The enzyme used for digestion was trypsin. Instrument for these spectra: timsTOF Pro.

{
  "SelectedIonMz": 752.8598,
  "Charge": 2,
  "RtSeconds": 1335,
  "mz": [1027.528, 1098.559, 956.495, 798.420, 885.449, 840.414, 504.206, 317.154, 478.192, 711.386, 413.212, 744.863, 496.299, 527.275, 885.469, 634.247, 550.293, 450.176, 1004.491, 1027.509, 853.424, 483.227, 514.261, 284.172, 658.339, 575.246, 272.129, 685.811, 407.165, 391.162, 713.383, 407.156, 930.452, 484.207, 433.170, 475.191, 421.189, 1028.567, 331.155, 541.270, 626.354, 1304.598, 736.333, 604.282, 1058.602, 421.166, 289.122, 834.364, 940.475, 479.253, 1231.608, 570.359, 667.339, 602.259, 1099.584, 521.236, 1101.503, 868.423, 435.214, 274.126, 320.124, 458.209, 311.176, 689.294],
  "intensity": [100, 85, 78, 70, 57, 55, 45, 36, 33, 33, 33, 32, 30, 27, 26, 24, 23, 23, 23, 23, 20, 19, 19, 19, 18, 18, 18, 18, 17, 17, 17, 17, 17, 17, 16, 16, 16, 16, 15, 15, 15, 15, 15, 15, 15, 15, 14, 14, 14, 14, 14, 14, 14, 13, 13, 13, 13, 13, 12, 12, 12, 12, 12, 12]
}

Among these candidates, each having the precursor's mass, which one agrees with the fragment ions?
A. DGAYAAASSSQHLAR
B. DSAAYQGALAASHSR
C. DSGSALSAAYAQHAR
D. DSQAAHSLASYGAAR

DGAYAAASSSQHLAR, option A. Matched b and y ions: 10 for A, 1 for B, 0 for C and 0 for D.

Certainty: very strong, 99%
Annotated peaks: 407.156 is b4, 478.192 is b5, 496.299 is y4, 514.261 is y10 2+, 541.270 is y11-NH3 2+, 602.259 is b7-H2O, 689.294 is b8-H2O, 711.386 is y6, 798.420 is y7, 868.423 is y8-NH3, 885.449 is y8, 956.495 is y9, 1027.528 is y10, 1098.559 is y11